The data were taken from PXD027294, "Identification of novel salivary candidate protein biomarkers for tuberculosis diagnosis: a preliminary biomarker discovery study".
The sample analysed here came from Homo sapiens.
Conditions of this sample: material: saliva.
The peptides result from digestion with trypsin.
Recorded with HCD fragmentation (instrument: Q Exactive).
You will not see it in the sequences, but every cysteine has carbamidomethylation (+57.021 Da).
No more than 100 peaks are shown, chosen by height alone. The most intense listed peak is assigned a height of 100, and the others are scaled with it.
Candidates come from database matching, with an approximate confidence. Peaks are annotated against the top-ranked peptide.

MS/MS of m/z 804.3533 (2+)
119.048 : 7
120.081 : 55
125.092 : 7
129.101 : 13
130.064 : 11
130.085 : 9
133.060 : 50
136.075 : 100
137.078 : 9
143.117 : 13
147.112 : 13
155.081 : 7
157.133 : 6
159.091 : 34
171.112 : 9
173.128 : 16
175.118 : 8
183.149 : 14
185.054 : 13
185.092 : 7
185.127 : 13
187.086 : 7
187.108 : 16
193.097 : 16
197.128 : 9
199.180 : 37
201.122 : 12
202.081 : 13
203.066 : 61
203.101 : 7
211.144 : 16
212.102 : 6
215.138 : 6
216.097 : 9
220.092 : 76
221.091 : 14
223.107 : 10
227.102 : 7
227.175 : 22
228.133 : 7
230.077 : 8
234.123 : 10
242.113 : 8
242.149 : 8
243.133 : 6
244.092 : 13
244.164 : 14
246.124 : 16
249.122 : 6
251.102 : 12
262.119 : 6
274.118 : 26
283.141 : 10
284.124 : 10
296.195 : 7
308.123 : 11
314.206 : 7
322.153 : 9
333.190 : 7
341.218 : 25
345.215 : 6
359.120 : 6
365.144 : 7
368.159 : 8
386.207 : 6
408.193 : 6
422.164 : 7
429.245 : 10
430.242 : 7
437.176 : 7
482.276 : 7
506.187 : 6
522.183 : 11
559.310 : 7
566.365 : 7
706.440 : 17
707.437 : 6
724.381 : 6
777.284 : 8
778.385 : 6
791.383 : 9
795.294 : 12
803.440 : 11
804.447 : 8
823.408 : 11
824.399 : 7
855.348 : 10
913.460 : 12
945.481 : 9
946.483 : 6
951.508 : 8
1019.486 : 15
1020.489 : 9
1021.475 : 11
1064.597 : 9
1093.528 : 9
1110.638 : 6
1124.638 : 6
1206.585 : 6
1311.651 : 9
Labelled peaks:
ion	m/z
immonium Y	136.075
y2	220.092
y2-NH3	203.066
immonium F	120.081
y1	133.060
a2	199.180
immonium W	159.091
b2	227.175
y2-H2O	202.081
int YDNE	522.183
int GYS	308.123
immonium Y iso1	137.078
int FGY	368.159
b3	314.206
b4-H2O	482.276
y3-H2O	365.144
y4-H2O	422.164
b3-H2O	296.195
int DNE	359.120
int DNEF	506.187
Best candidate: LISWYDNEFGYSN
Posterior probability: 99%
Precursor error: -1.2 ppm | Bond coverage: 4 of 12 | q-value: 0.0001 | From protein: Glyceraldehyde-3-phosphate dehydrogenase (GAPDH, P04406) | Location: 310-322 | Organism: Homo sapiens | Observed mass: 1606.692 Da | Termini: one end was not made by the enzyme | Residues whose order the peaks leave open: W4-Y11